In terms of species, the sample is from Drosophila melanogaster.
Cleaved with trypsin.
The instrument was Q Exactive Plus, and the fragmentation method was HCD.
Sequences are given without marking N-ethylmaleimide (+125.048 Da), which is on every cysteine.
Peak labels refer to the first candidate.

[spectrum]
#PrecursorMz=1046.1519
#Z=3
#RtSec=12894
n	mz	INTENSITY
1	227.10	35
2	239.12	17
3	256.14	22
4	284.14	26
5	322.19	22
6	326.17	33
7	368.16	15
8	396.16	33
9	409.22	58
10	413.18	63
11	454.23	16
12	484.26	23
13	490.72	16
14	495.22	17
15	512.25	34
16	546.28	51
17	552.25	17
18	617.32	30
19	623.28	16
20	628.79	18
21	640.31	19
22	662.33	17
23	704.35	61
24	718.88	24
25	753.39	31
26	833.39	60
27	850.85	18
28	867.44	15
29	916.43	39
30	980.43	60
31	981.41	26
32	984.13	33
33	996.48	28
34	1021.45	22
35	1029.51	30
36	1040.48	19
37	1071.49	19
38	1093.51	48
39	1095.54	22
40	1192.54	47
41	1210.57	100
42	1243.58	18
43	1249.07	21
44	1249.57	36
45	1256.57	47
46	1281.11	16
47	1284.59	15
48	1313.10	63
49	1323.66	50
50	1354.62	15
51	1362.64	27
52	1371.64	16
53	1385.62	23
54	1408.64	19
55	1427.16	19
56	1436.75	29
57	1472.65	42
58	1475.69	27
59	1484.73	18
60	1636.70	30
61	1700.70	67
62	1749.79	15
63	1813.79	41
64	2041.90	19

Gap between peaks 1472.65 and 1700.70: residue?
The gap amounts to 228.05; the matching residue is cysteine (C) with N-ethylmaleimide at residue mass 228.06.

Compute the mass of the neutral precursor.
3135.434 Da, obtained as 3 × (m/z − 1.00728).

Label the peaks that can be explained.
322.19: y2
409.22: y3
546.28: y4
617.32: y5
704.35: y6
833.39: y7
980.43: y8
490.72: y8^2+
1093.51: y9
1256.57: y10
628.79: y10^2+
1385.62: y11
1472.65: y12
1700.70: y13
850.85: y13^2+
1813.79: y14
2041.90: y16
1021.45: y16^2+
1192.54: y19^2+
1249.07: y20^2+
1284.59: y21^2+
1313.10: y22^2+
1362.64: y23^2+
1427.16: y24^2+
1475.69: y25^2+
984.13: y25^3+
284.14: b2
413.18: b3
512.25: b4
640.31: b6
753.39: b7
867.44: b8
996.48: b9
1095.54: b10
1210.57: b11
1323.66: b12
1436.75: b13
916.43: y8-CH4SO
1029.51: y9-CH4SO
1636.70: y13-CH4SO
1749.79: y14-CH4SO
1281.11: y22-CH4SO^2+
256.14: a2
484.26: a4
1040.48: parent-NH3^3+
227.10: internal-PE
326.17: internal-PEV
454.23: internal-PEVGA
1249.57: y20^2+ 13C

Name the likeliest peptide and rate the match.
WPEVGAINEVDILCSEYLM(+15.99)ESAHSFR
Confidence in the match: firm, 99%